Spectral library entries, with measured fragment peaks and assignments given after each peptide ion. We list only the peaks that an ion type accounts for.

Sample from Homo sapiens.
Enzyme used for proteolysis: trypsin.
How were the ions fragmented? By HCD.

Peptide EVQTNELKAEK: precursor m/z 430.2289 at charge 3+
129.10;9999 "y1-H2O"
130.09;2888 "y1-NH3"
147.11;4028 "y1"
201.12;4094 "a2"
211.11;1489 "b2-H2O"
258.14;1385 "y2-H2O"
339.16;543 "b3-H2O"
347.19;2002 "y3"
416.23;1136 "y7²⁺"
466.76;1199 "y8²⁺"
475.29;1446 "y4"
521.78;1958 "y9-H2O²⁺"
522.27;3217 "y9-NH3²⁺"
588.37;1660 "y5"
717.41;1327 "y6"
814.43;287 "y7-NH3"
831.45;925 "y7"
932.50;291 "y8"
P(correct): 0.99

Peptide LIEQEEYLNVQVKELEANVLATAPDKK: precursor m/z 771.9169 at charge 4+
129.10;4279 "y1-H2O"
136.08;2695 "imm. Y"
199.18;9999 "a2"
227.18;4245 "b2"
275.21;2219 "y2"
341.18;1767 "int PDK"
412.22;1272 "int APDK"
422.25;574 "y8²⁺"
487.29;4111 "y4"
558.32;1717 "y5"
659.37;3733 "y6"
730.41;7646 "y7"
843.49;6259 "y8"
1034.08;1855 "y19²⁺"
1090.62;1572 "y20²⁺"
1236.67;901 "y22²⁺"
1301.19;1256 "y23²⁺"
1498.81;665 "y14"
P(correct): 0.99

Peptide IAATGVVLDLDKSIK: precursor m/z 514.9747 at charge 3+
129.10;9999 "y1-H2O"
147.11;4424 "y1"
157.13;6929 "a2"
185.13;5555 "b2"
201.12;3322 "int SI"
244.13;1303 "int DK"
256.17;1462 "b3"
258.14;2190 "int TGV"
301.15;877 "int AATG"
329.18;2017 "int ATGV"
357.21;892 "b4"
457.23;587 "int LDLD"
466.28;853 "y8²⁺"
475.32;1668 "y4"
593.85;1254 "y11²⁺"
644.38;1074 "y12²⁺"
679.90;910 "y13²⁺"
703.43;1997 "y6"
706.41;525 "y14-H2O²⁺"
715.42;840 "y14²⁺"
818.46;5567 "y7"
913.53;541 "y8-H2O"
931.55;6715 "y8"
1012.60;457 "y9-H2O"
1030.61;7107 "y9"
1129.68;714 "y10"
1186.70;1799 "y11"
1269.74;153 "y12-H2O"
1287.75;447 "y12"
P(correct): 0.99

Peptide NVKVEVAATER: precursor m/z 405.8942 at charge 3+
175.12;6064 "y1"
186.12;3332 "a2"
214.12;919 "b2"
231.10;950 "int TE"
304.16;1439 "y2"
325.19;1348 "b3-NH3"
441.28;1496 "b4"
476.25;9999 "y4"
547.28;8422 "y5"
570.32;4587 "b5"
646.35;1359 "y6"
669.39;1632 "b6"
740.43;574 "b7"
775.39;1199 "y7"
874.46;1095 "y8"
P(correct): 0.99

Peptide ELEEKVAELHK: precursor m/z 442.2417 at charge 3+
110.07;4043 "imm. H"
129.10;9999 "y1-H2O"
130.09;1650 "y1-NH3"
147.11;3207 "y1"
215.14;3889 "a2"
225.12;2033 "b2-H2O"
251.15;1099 "int LH"
266.16;1341 "y2-H2O"
284.17;2837 "y2"
354.17;767 "b3-H2O"
397.25;2064 "y3"
412.75;1377 "y7²⁺"
451.23;1086 "int AELH"
477.27;946 "y8²⁺"
526.30;2013 "y4"
532.79;5380 "y9-H2O²⁺"
597.33;5592 "y5"
611.31;459 "b5-H2O"
678.39;617 "y6-H2O"
696.40;2763 "y6"
710.37;1176 "b6-H2O"
781.41;630 "b7-H2O"
799.42;305 "b7"
824.50;721 "y7"
953.54;260 "y8"
P(correct): 0.99